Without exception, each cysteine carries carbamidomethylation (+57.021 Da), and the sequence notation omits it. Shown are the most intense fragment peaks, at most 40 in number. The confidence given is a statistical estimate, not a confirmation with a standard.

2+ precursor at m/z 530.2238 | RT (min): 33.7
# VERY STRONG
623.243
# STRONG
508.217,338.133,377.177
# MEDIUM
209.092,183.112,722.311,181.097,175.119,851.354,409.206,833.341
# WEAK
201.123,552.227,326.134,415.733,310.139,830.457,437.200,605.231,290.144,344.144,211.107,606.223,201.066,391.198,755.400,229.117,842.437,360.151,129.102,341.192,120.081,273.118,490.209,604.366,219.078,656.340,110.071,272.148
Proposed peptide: [Gln->pyro-Glu]-QPEVDMSDR
Confidence in the match: confident, 99%
Calculated mass: 1058.4339 Da; Precursor mass error: -0.8 ppm; Matched intensity: 87%; Taxon: Homo sapiens; Observed mass: 1058.433 Da; Residues whose order the peaks leave open: Q1-P2
Interpreted peaks: y1 +R at 175.12 | y2 +D at 290.14 | y3 +S at 377.18 | y4 +M at 508.22 | y5 +D at 623.24 | y6 +V at 722.31 | y7 +E at 851.35 | b2 +[Gln->pyro-Glu]-QP at 209.09 | b3 +E at 338.13 | b4 +V at 437.20 | b5 +D at 552.23 | y2-NH3 at 273.12 | y3-NH3 at 360.15 | y4-H2O at 490.21 | y5-H2O at 605.23 | y5-NH3 at 606.22 | y7-H2O at 833.34 | a2 at 181.10 | a3 at 310.14 | a4 at 409.21 | internal-EV-CO at 201.12 | internal-EV-H2O at 211.11 | internal-MS at 219.08 | internal-EV at 229.12 | internal-EVD-H2O at 326.13 | internal-EVD at 344.14

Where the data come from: The origin of the sample is Homo sapiens. Fragmentation used: HCD.